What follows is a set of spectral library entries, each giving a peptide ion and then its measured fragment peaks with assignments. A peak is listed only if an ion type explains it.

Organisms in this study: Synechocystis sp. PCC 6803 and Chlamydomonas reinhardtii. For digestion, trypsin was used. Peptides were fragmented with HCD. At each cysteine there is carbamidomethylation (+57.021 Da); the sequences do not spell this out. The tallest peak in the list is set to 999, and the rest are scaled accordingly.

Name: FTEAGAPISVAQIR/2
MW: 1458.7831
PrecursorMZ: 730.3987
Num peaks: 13
120.081 196 immonium F
221.128 124 a2
231.113 102 b2-H2O
249.123 95 b2
360.156 64 b3-H2O
559.252 58 b6-H2O
673.396 139 y6
786.481 69 y7
883.535 999 y8
954.574 120 y9
1011.590 411 y10
1082.629 173 y11
1211.682 90 y12
Probability: 99%

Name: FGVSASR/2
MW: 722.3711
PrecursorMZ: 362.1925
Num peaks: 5
120.081 999 immonium F
205.097 221 b2
420.220 488 y4
519.288 150 y5
576.311 431 y6
Probability: 95%

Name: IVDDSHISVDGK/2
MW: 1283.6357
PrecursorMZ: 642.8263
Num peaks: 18
129.102 117 y1-H2O
185.165 999 a2
204.134 593 y2
213.160 204 b2
319.160 275 y3
455.151 177 internal DDSH
505.259 401 y5
536.745 166 y10 2+
537.250 174 y10 2+ M+1
586.281 222 y11 2+
618.344 204 y6
639.307 221 a6
667.300 272 b6
755.409 156 y7
867.416 119 b8
957.463 133 y9
1054.484 118 y10-H2O
1072.482 595 y10
Probability: 99%